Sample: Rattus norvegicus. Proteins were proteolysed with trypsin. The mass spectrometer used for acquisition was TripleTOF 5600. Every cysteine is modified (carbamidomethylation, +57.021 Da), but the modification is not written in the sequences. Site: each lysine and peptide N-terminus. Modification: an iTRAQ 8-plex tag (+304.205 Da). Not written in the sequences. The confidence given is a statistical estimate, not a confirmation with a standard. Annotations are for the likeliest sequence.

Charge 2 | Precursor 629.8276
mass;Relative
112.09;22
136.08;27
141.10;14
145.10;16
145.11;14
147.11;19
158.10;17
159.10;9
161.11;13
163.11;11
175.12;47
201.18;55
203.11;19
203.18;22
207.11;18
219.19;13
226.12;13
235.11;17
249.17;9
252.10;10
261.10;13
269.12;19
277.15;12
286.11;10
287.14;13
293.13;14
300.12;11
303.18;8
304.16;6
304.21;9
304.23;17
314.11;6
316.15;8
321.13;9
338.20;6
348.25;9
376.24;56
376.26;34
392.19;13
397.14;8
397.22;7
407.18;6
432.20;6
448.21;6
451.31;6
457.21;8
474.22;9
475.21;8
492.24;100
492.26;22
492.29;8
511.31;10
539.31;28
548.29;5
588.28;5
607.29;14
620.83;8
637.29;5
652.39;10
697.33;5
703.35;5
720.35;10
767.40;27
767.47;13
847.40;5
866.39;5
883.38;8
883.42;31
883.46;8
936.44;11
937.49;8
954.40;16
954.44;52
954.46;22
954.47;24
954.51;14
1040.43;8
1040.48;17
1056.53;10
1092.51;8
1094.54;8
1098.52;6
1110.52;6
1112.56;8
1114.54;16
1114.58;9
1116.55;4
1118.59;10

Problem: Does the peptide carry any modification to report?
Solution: Negative.

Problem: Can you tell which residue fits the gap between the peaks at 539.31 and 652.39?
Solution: The difference is 113.08, which corresponds to leucine or isoleucine (L/I), residue mass 113.08.

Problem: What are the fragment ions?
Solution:
- 175.12: y1 +R
- 304.16: y2 +E
- 492.24: y4 +ST
- 720.35: y6 +LD
- 883.42: y7 +Y
- 539.31: b2 +AY
- 652.39: b3 +L
- 287.14: y2-NH3
- 474.22: y4-H2O
- 475.21: y4-NH3
- 866.39: y7-NH3
- 937.49: b6-H2O
- 348.25: a1
- 511.31: a2
- 620.83: precursor-H2O 2+
- 316.15: int. LDS
- 112.09: Imm-R-NH3
- 136.08: Imm-Y

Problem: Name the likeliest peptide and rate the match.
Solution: AYLDSTER
Confidence: confident, 99%

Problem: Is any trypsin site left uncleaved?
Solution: Zero missed sites.

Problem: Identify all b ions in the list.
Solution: b2 and b3.

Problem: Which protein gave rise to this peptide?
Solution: Cullin-5 (Cul5, Q9JJ31), residues 205 to 212.

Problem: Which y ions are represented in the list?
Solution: y1, y2, y4, y6 and y7.